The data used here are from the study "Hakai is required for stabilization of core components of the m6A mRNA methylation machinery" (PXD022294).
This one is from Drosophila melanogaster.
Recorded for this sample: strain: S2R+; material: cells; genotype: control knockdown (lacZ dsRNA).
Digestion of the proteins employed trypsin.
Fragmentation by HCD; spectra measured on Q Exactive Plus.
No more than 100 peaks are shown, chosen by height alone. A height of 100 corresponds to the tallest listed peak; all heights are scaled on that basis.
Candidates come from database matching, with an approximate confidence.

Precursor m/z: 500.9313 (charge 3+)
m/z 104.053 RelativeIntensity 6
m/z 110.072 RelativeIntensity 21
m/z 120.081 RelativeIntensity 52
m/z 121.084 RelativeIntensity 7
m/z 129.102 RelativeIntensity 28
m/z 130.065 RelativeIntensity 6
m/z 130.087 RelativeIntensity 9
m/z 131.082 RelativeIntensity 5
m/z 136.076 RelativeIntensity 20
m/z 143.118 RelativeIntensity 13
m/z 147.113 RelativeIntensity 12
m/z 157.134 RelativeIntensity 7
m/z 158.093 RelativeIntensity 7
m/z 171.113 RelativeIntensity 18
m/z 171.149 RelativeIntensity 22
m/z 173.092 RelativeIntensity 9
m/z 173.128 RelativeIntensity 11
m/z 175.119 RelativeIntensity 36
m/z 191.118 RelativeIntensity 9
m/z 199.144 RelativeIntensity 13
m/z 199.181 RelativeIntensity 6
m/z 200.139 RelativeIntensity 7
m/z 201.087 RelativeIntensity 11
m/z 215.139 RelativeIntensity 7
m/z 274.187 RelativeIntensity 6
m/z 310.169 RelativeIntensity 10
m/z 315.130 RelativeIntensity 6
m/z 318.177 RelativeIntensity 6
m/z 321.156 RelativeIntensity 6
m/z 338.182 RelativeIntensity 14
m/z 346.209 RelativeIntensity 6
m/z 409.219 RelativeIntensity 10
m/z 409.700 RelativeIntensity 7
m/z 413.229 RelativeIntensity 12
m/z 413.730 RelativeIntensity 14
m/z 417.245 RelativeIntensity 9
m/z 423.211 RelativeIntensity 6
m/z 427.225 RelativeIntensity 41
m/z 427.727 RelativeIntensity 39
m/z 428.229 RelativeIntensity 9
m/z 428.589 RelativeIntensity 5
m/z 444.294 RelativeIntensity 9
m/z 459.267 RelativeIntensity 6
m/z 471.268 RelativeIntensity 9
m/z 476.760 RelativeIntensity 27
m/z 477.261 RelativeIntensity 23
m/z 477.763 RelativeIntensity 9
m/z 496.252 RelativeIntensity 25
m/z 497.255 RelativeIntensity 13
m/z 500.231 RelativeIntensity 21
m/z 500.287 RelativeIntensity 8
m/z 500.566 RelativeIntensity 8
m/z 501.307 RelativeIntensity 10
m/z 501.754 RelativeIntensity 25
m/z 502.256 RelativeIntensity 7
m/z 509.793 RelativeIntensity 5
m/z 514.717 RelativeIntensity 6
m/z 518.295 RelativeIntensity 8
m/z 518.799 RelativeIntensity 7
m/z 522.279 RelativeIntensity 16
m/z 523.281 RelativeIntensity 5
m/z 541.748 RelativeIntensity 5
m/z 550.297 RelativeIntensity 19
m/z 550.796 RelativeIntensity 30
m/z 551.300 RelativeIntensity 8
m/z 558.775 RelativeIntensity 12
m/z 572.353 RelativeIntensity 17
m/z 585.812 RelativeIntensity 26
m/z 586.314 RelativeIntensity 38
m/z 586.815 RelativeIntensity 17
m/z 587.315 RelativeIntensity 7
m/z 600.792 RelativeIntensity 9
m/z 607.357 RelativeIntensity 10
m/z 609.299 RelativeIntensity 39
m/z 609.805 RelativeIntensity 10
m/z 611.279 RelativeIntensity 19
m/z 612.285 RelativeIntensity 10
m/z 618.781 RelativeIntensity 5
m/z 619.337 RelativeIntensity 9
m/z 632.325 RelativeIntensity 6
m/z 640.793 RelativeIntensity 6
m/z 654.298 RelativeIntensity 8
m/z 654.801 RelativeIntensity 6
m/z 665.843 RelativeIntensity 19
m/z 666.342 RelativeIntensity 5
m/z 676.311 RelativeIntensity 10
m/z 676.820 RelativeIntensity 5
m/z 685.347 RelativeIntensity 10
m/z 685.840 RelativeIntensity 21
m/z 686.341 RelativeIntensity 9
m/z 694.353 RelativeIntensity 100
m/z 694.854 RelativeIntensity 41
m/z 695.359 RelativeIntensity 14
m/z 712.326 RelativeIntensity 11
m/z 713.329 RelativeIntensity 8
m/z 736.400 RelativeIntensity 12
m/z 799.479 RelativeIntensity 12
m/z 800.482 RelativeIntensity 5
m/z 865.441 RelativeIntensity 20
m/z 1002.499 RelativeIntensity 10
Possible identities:
  IGITNHEEYGLVR	0.99
Formula: C66H105N19O21; Calculated monoisotopic mass: 1499.7732 Da; Precursor error: -0.8 ppm; Backbone bonds with an ion: 11 of 12; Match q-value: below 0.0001; Precursor neutral mass: 1499.772 Da; Order not shown by the fragments: G10-L11
Ions assigned: immonium H = 110.07 | immonium Y = 136.08 | a(2) = 143.12 | y(1)-NH3 = 158.09 | b(2) = 171.11 | y(1) = 175.12 | y(2) = 274.19 | y(4) = 444.29 | y(9)++ = 558.78 | y(10)-NH3++ = 600.79 | y(5) = 607.36 | y(10)++ = 609.30 | y(10)++ isotope = 609.81 | y(11)++ = 665.84 | y(11)++ isotope = 666.34 | y(12)-H2O++ = 685.35 | y(12)-NH3++ = 685.84 | y(12)-NH3++ isotope = 686.34 | y(12)++ = 694.35 | y(12)++ isotope = 694.85 | y(12)++ 2nd isotope = 695.36 | y(6) = 736.40 | y(7) = 865.44 | y(8) = 1002.50
Likely co-fragmented peptide: RHEVPPHVFAITDSAYR [z=4] - y(2) = 338.18 | y(3) = 409.22 | b(3) = 423.21 | y(4) = 496.25 | b(4) = 522.28 | y(5) = 611.28 | y(6) = 712.33